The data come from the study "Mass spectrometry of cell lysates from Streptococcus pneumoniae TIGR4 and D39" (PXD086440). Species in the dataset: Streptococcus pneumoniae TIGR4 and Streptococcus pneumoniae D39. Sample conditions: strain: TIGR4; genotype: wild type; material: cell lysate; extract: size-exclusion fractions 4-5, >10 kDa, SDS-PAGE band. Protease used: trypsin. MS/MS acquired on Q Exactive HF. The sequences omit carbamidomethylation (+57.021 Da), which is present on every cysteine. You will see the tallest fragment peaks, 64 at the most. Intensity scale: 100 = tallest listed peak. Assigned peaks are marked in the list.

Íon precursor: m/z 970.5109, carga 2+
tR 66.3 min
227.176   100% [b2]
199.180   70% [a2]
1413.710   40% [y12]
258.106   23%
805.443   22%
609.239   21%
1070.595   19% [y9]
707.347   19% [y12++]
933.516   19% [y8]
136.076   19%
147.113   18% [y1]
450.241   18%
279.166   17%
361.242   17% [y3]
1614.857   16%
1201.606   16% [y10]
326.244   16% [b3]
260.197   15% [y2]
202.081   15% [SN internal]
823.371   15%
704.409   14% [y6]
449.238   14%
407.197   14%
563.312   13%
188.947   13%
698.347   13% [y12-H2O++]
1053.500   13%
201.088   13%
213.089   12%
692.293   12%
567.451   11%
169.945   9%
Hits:
- ILVSNPDMHQTLTETLK, high, 99%
Mods: none | Chemical formula: C84H142N22O28S | Theoretical neutral mass: 1939.0085 Da | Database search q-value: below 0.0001 | Source protein: DhaL domain-containing protein (SPD_0403, A0A0H2ZQS9) | Position in protein: 483-499 | Protein's organism: Streptococcus pneumoniae | Neutral mass: 1939.007 Da | Order taken from the database: S4-N5, P6-D7, Q10-T11, L12-E14